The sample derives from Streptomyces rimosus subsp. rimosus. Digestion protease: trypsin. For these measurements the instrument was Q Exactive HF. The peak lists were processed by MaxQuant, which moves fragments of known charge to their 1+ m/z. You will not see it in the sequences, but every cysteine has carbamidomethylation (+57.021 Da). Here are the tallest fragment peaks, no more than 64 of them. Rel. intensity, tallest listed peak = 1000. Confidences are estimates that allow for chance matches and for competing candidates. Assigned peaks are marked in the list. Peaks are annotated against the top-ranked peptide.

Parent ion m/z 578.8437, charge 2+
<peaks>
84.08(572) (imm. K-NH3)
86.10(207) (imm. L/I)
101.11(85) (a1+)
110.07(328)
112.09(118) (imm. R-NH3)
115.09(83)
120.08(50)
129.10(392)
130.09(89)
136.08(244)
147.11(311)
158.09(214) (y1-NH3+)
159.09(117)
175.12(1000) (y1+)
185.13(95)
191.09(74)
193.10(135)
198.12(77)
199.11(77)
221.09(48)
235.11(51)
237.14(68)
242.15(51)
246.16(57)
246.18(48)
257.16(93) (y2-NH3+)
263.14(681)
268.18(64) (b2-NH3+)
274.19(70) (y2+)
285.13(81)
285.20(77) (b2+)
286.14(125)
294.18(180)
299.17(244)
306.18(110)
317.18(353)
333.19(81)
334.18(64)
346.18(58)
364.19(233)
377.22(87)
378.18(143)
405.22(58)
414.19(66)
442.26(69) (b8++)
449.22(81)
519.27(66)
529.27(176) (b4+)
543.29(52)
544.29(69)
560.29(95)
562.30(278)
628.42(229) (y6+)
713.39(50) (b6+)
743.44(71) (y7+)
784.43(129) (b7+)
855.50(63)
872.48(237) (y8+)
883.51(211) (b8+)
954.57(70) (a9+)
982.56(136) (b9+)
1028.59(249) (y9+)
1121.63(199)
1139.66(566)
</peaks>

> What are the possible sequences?
1. KREDALAVVR: high, 99%

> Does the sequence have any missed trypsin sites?
Yes, 2; the enzyme did not cut after K1 and R2.

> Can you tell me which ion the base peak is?
Assignment for m/z 175.12: y1+, i.e. the last residue (R), charge 1+.

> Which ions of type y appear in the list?
y1, y2, y6, y7, y8 and y9.